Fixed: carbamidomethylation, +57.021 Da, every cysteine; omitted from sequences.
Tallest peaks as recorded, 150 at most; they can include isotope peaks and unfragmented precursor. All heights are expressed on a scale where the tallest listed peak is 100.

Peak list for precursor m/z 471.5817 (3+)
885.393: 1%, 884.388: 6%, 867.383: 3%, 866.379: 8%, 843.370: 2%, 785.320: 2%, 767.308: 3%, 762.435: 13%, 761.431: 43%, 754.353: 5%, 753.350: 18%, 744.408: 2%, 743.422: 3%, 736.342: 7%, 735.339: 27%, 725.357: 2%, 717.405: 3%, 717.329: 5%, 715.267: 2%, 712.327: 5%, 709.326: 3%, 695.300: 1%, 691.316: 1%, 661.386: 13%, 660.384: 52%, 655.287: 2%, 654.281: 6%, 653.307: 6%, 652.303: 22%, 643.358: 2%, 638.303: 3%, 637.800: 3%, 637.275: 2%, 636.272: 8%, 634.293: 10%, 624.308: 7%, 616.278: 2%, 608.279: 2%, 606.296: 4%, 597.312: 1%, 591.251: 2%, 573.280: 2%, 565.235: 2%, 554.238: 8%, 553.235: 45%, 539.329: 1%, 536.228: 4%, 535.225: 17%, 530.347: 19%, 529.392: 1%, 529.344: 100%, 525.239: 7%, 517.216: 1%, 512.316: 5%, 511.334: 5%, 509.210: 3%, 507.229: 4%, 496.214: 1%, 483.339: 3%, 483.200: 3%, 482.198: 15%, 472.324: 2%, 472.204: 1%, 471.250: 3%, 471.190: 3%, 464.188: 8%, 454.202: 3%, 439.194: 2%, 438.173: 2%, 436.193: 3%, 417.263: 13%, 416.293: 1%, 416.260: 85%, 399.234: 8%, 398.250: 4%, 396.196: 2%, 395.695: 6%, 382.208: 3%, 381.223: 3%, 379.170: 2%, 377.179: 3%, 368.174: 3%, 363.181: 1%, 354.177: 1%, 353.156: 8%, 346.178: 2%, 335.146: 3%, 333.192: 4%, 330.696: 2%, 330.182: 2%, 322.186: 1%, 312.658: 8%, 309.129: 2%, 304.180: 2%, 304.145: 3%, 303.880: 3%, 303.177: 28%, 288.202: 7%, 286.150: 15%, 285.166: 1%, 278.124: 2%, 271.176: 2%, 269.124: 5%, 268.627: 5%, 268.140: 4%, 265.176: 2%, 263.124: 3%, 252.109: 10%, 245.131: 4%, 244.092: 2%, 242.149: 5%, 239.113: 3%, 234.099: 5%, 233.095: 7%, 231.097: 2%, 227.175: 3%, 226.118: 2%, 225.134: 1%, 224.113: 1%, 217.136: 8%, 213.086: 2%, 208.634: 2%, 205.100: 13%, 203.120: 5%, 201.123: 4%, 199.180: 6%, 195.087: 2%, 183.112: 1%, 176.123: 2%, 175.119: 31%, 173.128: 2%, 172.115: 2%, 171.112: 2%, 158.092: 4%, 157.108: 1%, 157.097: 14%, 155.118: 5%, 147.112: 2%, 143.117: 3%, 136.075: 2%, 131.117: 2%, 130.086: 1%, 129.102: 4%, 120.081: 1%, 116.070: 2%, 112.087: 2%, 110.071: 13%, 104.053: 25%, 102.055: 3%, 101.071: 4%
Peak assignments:
175.119 y1
303.177 y2
416.260 y3
208.634 y3^2+
529.344 y4
265.176 y4^2+
660.384 y5
330.696 y5^2+
761.431 y6
381.223 y6^2+
252.109 b3
353.156 b4
482.198 b5
553.235 b6
652.303 b7
753.350 b8
377.179 b8^2+
884.388 b9
157.108 y1-H2O
158.092 y1-NH3
285.166 y2-H2O
286.150 y2-NH3
398.250 y3-H2O
399.234 y3-NH3
511.334 y4-H2O
512.316 y4-NH3
643.358 y5-NH3
322.186 y5-NH3^2+
743.422 y6-H2O
744.408 y6-NH3
335.146 b4-H2O
464.188 b5-H2O
535.225 b6-H2O
634.293 b7-H2O
735.339 b8-H2O
368.174 b8-H2O^2+
866.379 b9-H2O
224.113 a3
454.202 a5
525.239 a6
624.308 a7
725.357 a8
143.117 int. AV-CO
171.112 int. AV
173.128 int. VT-CO
183.112 int. VT-H2O
195.087 int. GH
199.180 int. LL-CO
201.123 int. VT
205.100 int. TM-CO
213.086 int. TE-H2O
217.136 int. ML-CO
227.175 int. LL
231.097 int. TE
233.095 int. TM
239.113 int. HT
242.149 int. LQ
245.131 int. ML
346.178 int. TML
439.194 int. HTEA
101.071 Imm-Q
102.055 Imm-E
104.053 Imm-M
110.071 Imm-H
112.087 Imm-R-NH3
176.123 y1 13C
304.180 y2 13C
417.263 y3 13C
483.200 b5 13C
530.347 y4 13C
536.228 b6-H2O 13C
554.238 b6 13C
653.307 b7 13C
661.386 y5 13C
736.342 b8-H2O 13C
754.353 b8 13C
762.435 y6 13C
867.383 b9-H2O 13C
885.393 b9 13C
Potential peptides:
#1 GGHTEAVTMLLQR	very strong, 99%
Modified residues: none
Formula: C59H101N19O19S
Error: -0.6 ppm
Matched intensity: 80%
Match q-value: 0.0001
From protein: 60 kDa lysophospholipase (ASPG, Q86U10)
Residues: 444-456
Species: Homo sapiens
Order not fixed by the main ion series: G1-H3

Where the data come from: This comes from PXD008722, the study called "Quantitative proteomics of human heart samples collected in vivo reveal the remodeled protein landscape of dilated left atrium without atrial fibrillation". The sample analysed here came from Homo sapiens. Experimental condition: material: right atrium biopsy; clinical group: mitral valve regurgitation; fraction: 12. Proteins were proteolysed with trypsin. The instrument in this experiment was Q Exactive; ions were fragmented by HCD.